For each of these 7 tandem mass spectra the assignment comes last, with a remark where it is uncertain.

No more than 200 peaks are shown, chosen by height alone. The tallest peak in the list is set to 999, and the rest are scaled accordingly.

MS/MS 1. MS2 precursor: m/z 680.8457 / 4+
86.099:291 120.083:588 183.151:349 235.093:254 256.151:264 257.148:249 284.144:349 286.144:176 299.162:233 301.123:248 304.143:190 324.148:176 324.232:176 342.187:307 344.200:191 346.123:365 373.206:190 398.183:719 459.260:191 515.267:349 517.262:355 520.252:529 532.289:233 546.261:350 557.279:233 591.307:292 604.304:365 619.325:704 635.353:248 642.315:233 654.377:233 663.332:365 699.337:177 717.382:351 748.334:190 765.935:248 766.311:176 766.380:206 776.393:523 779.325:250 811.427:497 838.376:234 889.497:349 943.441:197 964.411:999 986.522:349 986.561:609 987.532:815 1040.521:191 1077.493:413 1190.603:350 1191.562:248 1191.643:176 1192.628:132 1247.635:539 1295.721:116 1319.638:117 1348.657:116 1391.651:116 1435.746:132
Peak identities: 86.099: immonium L/I | 120.083: immonium F | 324.232: internal IIP | 398.183: internal PWN | 515.267: y4-NH3 | 520.252: b5 | 532.289: y4 | 619.325: b6 | 663.332: y5 | 717.382: y11++ | 889.497: y7 | 986.561: y8 | 1190.603: b11
Proposed sequence: HEPVGVC(cam)GQIIPWNFPLLMQAWK (90%)

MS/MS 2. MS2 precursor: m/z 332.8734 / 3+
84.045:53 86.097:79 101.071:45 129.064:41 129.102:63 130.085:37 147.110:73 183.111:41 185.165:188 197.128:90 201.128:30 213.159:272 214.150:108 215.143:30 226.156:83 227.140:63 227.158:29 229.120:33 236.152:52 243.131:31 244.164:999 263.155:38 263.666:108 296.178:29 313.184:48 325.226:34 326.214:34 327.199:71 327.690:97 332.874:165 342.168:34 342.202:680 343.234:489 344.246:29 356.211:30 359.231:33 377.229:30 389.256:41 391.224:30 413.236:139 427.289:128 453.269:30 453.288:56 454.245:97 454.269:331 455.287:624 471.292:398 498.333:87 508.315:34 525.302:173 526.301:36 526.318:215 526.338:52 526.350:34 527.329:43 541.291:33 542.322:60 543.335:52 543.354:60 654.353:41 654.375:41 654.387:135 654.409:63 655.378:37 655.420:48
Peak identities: 84.045: immonium E-H2O | 86.097: immonium L/I | 101.071: immonium Q | 129.102: y1-H2O | 130.085: y1-NH3 | 147.110: y1 | 185.165: a2 | 197.128: internal VP | 213.159: b2 | 226.156: y2-H2O | 227.140: y2-NH3 | 227.158: y2-H2O 13C | 229.120: internal VE | 236.152: y4++ | 244.164: y2 | 263.155: y5-NH3++ | 313.184: internal IAQ | 326.214: y3-NH3 | 327.199: parent-NH3+++ | 332.874: parent+++ | 342.202: b3 | 343.234: y3 | 413.236: internal VEIA | 427.289: a4 | 454.269: y4-NH3 | 455.287: b4 | 471.292: y4 | 508.315: b5-H2O | 525.302: y5-NH3 | 526.301: y5-NH3 13C | 526.318: b5 | 542.322: y5 | 654.387: b6 | 655.420: y6
Proposed sequence: LVEIAQVPK (99%)

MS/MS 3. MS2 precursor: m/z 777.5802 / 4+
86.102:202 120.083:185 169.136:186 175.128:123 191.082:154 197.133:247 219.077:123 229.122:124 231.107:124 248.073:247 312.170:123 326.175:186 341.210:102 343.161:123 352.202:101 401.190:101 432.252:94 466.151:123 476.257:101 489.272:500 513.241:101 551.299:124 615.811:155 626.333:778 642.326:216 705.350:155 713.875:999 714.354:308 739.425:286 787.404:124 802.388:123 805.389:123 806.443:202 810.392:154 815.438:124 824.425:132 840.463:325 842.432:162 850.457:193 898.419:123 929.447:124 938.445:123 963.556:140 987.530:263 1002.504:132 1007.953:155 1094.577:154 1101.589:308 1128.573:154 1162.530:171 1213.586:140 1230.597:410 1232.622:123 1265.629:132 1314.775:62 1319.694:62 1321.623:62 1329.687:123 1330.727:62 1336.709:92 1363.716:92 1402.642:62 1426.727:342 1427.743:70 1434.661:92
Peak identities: 551.299: y12++ | 615.811: y13++ | 714.354: y8-NH3 | 1002.504: y11 | 1101.589: y12 | 1213.586: y13-NH3 | 1230.597: y13
Proposed sequence: GVGASEGGEEEEEEEETEEVAEAAGGSGRAR (60%); alternatively something else (40%)

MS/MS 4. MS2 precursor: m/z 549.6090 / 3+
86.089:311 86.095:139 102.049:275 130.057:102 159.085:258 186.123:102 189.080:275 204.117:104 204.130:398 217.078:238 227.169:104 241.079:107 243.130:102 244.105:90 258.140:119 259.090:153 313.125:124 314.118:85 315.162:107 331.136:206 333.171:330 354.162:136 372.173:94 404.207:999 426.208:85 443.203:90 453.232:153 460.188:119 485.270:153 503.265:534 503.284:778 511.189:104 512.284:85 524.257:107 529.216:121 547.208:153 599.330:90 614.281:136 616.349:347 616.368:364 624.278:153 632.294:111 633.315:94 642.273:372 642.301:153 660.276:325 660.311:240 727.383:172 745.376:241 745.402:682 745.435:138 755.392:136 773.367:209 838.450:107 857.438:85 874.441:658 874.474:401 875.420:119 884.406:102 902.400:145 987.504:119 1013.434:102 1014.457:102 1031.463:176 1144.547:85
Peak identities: 86.095: immonium L/I | 186.123: y2-H2O | 204.130: y2 | 217.078: b2 | 241.079: internal EE-H2O | 244.105: internal WG | 259.090: internal EE | 313.125: internal WGS-H2O | 315.162: y3-H2O | 331.136: internal WGS | 333.171: y3 | 354.162: internal LEE-H2O | 372.173: internal LEE | 404.207: y4 | 460.188: b4 | 485.270: y5-H2O | 503.284: y5 | 547.208: b5 | 599.330: y6-NH3 | 616.368: y6 | 642.273: b6-H2O | 660.311: b6 | 727.383: y7-H2O | 745.402: y7 | 773.367: b7 | 857.438: y8-NH3 | 874.441: y8 | 884.406: b8-H2O | 1013.434: b9-H2O | 1031.463: b9 | 1144.547: b10
Proposed sequence: SEWGSLLEELVAEGK (99%)

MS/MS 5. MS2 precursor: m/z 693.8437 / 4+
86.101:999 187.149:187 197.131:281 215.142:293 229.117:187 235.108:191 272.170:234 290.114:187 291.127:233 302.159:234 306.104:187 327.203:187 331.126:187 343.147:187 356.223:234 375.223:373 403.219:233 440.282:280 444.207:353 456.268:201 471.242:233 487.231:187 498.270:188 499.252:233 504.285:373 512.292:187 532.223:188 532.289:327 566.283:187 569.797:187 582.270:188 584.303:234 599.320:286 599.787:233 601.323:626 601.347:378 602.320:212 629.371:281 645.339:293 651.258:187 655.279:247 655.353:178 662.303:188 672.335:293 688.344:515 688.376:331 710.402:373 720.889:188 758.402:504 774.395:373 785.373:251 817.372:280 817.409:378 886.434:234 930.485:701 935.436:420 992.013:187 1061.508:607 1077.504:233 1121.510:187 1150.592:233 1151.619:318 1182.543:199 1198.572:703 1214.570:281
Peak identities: 197.131: b2-H2O | 215.142: b2 | 331.126: internal NSE | 444.207: internal NSEL | 471.242: internal LEID | 504.285: y4 | 532.289: b5 | 584.303: y5-NH3 | 601.323: y5 | 720.889: y12++ | 774.395: b7 | 817.409: y7 | 930.485: y8 | 1077.504: y9 | 1150.592: y10-CH4SO | 1214.570: y10
Proposed sequence: ITGM(ox)LLEIDNSELLHM(ox)LESPESLR (90%)

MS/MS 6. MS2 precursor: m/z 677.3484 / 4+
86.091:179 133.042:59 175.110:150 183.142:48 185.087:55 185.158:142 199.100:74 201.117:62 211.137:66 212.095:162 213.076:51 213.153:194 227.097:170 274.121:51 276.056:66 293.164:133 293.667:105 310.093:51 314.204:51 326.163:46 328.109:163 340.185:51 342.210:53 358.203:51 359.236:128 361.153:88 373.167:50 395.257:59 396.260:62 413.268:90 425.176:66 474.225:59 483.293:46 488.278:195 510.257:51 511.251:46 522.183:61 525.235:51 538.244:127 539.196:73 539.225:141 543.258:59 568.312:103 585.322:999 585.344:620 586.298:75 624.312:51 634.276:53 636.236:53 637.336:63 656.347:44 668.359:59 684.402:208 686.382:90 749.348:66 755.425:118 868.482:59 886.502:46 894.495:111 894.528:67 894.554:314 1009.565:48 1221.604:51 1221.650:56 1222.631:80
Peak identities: 133.042: immonium C(cam) | 293.164: y5++ | 293.667: y5++ 13C | 314.204: internal LLS | 340.185: internal PEI | 342.210: y3-NH3 | 359.236: y3 | 361.153: internal SIC(cam) | 395.257: b4-H2O | 413.268: b4 | 488.278: y4 | 568.312: y5-NH3 | 585.344: y5 | 624.312: y22++++ | 668.359: y12++ | 684.402: y6 | 686.382: b6 | 755.425: b7-H2O | 868.482: b8-H2O | 886.502: b8 | 894.528: y8 | 1009.565: y9 | 1221.650: y11
Proposed sequence: VLLSIC(cam)SLLC(cam)DPNPDDPLVPEIAR (90%)

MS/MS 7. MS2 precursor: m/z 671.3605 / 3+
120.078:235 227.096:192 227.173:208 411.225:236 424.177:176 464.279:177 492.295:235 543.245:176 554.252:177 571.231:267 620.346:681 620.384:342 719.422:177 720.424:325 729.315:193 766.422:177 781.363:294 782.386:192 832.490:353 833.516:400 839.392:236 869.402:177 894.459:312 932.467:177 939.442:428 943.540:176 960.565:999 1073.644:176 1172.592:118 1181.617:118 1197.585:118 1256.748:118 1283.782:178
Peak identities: 120.078: immonium F | 492.295: y4 | 620.346: y5 | 719.422: y6 | 729.315: b7 | 832.490: y7 | 939.442: b9 | 943.540: y8-NH3 | 960.565: y8 | 1073.644: y9 | 1283.782: y11
Proposed sequence: ASPESQEPLIQLVQAFVR (90%)

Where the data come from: The biological material was derived from Homo sapiens. The proteins were cleaved with trypsin. Acquired on TripleTOF 5600.